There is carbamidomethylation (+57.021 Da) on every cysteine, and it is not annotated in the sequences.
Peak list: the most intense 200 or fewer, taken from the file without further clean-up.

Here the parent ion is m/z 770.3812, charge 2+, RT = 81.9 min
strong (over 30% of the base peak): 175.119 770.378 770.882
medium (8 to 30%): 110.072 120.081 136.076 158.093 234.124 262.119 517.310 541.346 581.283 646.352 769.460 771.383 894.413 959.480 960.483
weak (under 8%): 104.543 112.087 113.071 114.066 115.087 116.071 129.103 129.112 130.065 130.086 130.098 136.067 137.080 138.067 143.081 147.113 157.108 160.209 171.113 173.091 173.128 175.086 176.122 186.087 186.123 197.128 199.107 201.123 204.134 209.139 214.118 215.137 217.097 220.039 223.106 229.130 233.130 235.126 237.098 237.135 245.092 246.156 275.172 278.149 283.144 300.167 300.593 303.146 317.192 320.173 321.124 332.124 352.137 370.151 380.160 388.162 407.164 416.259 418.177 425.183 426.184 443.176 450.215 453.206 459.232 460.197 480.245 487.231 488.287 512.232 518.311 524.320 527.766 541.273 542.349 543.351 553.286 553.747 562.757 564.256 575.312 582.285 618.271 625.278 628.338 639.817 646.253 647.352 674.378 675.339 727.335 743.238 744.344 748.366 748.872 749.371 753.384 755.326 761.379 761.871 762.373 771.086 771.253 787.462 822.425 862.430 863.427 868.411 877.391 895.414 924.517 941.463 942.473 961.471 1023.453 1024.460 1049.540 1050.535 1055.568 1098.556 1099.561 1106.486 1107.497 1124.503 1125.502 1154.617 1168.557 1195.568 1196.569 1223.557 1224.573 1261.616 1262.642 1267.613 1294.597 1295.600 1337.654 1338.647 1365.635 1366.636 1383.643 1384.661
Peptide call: NFYRPTDETVAAR
P(correct): 99%
Alternatives: none found
Modifications: none; Elemental formula: C67H102N20O22; Calculated mass: 1538.7478 Da; Precursor mass error: +0.1 ppm; Matched intensity: 74%; Protein's organism: Bordetella bronchiseptica; Precursor neutral mass: 1538.748 Da
Peaks accounted for:
  112.087 Imm-R-17
  115.087 internal-AA-28
  120.081 Imm-F
  129.112 Imm-R
  136.076 Imm-Y
  137.080 Imm-Y M+1
  143.081 internal-AA
  157.108 y1-18
  158.093 y1-17
  171.113 internal-VA
  173.128 internal-TV-28
  175.119 y1
  176.122 y1 M+1
  199.107 internal-PT
  201.123 internal-TV
  229.130 y2-17
  234.124 a2
  235.126 a2 M+1
  245.092 b2-17
  246.156 y2
  262.119 b2
  300.167 y3-17
  317.192 y3
  320.173 internal-YR
  416.259 y4
  425.183 b3
  426.184 b3 M+1
  443.176 internal-PTDE
  480.245 y9^2
  512.232 b8^2
  517.310 y5
  518.311 y5 M+1
  553.286 a4
  553.747 b9-18^2
  562.757 b9^2
  564.256 b4-17
  581.283 b4
  582.285 b4 M+1
  628.338 y6-18
  639.817 y11^2
  646.352 y6
  647.352 y6 M+1
  744.344 y7-17
  761.379 y7
  761.871 p-17^2
  762.373 p-17^2 M+1
  770.378 p^2
  770.882 p^2 M+1
  771.383 p^2 M+2
  862.430 y8
  863.427 y8 M+1
  877.391 b7-17
  894.413 b7
  895.414 b7 M+1
  941.463 y9-18
  959.480 y9
  960.483 y9 M+1
  1023.453 b8
  1024.460 b8 M+1
  1098.556 y10-17
  1099.561 y10-17 M+1
  1106.486 b9-18
  1107.497 b9-18 M+1
  1124.503 b9
  1125.502 b9 M+1
  1195.568 a10
  1196.569 a10 M+1
  1223.557 b10
  1261.616 y11-17
  1294.597 b11
  1295.600 b11 M+1
  1337.654 a12
  1338.647 a12 M+1
  1365.635 b12
  1366.636 b12 M+1

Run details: Organism of origin: Bordetella bronchiseptica. The study examines how Bordetella species cope with copper excess. Bacteria grown in Stainer-Scholte medium with or without 2 mM CuSO4 were analysed by shotgun proteomics of soluble and insoluble fractions to find copper-induced proteins. Sample details: material: cells; medium: Stainer-Scholte medium. Proteins were digested with trypsin. Acquired on Q Exactive.